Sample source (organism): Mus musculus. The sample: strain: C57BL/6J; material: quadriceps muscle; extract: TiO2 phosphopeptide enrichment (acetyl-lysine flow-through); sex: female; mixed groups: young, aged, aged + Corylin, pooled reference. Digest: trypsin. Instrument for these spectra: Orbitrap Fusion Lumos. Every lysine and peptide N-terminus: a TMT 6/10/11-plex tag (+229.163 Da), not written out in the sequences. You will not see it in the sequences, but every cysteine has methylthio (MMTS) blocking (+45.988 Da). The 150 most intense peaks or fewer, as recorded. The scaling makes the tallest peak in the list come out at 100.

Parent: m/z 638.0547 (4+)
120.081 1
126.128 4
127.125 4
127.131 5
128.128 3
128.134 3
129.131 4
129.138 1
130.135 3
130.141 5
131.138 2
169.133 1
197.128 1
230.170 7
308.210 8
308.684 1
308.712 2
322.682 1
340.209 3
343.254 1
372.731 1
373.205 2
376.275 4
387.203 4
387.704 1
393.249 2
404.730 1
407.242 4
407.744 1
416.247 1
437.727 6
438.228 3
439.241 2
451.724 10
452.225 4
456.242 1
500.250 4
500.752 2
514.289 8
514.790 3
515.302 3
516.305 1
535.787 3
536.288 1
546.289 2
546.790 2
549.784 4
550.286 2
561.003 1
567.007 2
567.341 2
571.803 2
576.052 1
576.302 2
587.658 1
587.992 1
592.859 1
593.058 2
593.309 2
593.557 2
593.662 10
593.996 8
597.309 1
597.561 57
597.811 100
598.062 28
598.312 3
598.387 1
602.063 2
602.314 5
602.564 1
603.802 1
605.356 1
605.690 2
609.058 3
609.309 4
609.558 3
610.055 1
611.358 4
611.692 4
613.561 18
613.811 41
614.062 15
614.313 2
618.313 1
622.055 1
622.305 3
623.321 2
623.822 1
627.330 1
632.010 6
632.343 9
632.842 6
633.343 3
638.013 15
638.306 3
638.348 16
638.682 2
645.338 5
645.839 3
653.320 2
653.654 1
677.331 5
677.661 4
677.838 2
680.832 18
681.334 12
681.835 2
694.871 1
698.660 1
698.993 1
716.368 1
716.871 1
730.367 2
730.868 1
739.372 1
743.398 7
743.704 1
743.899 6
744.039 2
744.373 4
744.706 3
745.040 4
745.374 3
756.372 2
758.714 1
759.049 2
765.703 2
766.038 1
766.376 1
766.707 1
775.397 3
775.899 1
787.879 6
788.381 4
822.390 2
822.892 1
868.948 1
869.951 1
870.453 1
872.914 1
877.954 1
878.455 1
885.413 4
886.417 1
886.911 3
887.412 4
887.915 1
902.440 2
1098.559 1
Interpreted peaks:
120.081: immonium F
126.128: reporter
127.125: reporter
127.131: reporter
128.128: reporter
128.134: reporter
129.131: reporter
129.138: reporter
130.135: reporter
130.141: reporter
131.138: reporter
230.170: tag ion
308.210: y3-CH4SO^2
308.712: y3-CH4SO^2 iso1
322.682: b3^2
340.209: y3^2
372.731: y4-CH4SO^2
376.275: y1
387.203: b4^2
387.704: b4^2 iso1
404.730: y4^2
439.241: y5-H3PO4^2
451.724: b5^2
452.225: b5^2 iso1
500.250: b6^2
500.752: b6^2 iso1
546.289: y7-H3PO4^2
546.790: y7-H3PO4^2 iso1
549.784: b7^2
550.286: b7^2 iso1
603.802: y8-H3PO4^2
613.561: precursor-H3PO4^4
613.811: precursor-H3PO4^4 iso1
614.062: precursor-H3PO4^4 iso2
614.313: precursor-H3PO4^4 iso3
622.055: precursor-CH4SO^4
623.321: b8^2
623.822: b8^2 iso1
627.330: b3-NH3
677.331: y9-H3PO4^2
677.838: y9-H3PO4^2 iso1
680.832: b9^2
681.334: b9^2 iso1
681.835: b9^2 iso2
730.367: b10^2
730.868: b10^2 iso1
756.372: b4-NH3
775.397: y11-H3PO4^2
775.899: y11-H3PO4^2 iso1
787.879: b11^2
788.381: b11^2 iso1
822.390: b12-H3PO4^2
822.892: b12-H3PO4^2 iso1
885.413: b5-NH3
886.417: b5-NH3 iso1
886.911: b13-H3PO4^2
887.412: b13-H3PO4^2 iso1
887.915: b13-H3PO4^2 iso2
902.440: b5
1098.559: b7
Plausible peptides:
1) EREEEPVFDVDS[Phospho]EM[Oxidation]RK, 99%
PTMs: phosphorylation on S12 and oxidation on M14; Elemental formula: C99[13C]8H172N25[15N]2O40PS; Monoisotopic mass: 2548.1922 Da; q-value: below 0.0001; Protein's organism: Mus musculus; Measured neutral mass: 2548.190 Da; Order taken from the database: E1-E3, M14-R15